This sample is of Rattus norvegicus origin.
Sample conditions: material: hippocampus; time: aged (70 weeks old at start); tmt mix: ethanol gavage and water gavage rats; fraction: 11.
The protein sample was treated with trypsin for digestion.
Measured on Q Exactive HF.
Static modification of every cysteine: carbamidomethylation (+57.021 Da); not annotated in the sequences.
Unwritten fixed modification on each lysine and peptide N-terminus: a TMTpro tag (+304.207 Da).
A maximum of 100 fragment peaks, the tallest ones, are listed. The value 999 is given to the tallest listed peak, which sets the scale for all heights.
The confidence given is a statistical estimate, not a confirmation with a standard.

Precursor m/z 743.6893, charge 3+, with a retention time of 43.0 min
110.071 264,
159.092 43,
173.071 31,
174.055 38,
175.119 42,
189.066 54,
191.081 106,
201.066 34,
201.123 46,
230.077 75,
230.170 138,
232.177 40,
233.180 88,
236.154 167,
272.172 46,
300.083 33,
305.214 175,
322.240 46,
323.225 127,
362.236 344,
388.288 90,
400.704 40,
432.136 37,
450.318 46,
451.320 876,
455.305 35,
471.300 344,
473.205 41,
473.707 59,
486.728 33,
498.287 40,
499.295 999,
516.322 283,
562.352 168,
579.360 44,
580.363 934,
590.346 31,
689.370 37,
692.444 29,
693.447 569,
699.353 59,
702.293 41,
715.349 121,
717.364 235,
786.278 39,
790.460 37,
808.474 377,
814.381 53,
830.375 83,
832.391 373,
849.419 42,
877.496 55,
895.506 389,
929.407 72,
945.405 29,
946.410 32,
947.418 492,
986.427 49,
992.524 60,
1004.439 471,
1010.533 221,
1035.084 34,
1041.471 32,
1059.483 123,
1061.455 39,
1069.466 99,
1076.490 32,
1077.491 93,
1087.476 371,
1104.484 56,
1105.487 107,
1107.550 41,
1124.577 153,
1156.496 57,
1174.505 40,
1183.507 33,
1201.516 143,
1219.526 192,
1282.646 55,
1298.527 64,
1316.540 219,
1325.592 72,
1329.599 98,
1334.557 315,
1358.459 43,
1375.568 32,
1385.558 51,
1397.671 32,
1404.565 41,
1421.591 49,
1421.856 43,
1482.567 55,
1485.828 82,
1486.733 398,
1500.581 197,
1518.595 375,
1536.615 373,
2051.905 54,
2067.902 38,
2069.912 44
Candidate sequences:
1. GHW[Dioxidation]DDGTNDSDLEK | 90%
PTMs: dioxidation on W3
Theoretical neutral mass: 2228.0479 Da
Share of listed intensity explained: 72%
Cleavages seen: 13 of 13
Precursor neutral mass: 2228.046 Da
Residues the ladder does not order: none
Peak identities: 110.07: Imm-H | 159.09: Imm-W | 230.08: internal-ND | 305.21: cleaved tag | 362.24: b1+ | 432.14: internal-NDSD | 451.32: y1+ | 471.30: a2+ | 499.30: b2+ | 562.35: y2-H2O+ | 580.36: y2+ | 689.37: a3+ | 693.45: y3+ | 699.35: b3-H2O+ | 702.29: b10-H2O++ | 717.36: b3+ | 790.46: y4-H2O+ | 808.47: y4+ | 814.38: b4-H2O+ | 832.39: b4+ | 877.50: y5-H2O+ | 895.51: y5+ | 929.41: b5-H2O+ | 947.42: b5+ | 986.43: b6-H2O+ | 992.52: y6-H2O+ | 1004.44: b6+ | 1010.53: y6+ | 1077.49: a7+ | 1087.48: b7-H2O+ | 1105.49: b7+ | 1107.55: y7-NH3+ | 1124.58: y7+ | 1201.52: b8-H2O+ | 1219.53: b8+ | 1282.65: y9+ | 1316.54: b9-H2O+ | 1334.56: b9+ | 1397.67: y10+ | 1404.57: b10-NH3+ | 1421.59: b10+ | 1518.60: b11-H2O+ | 1536.62: b11+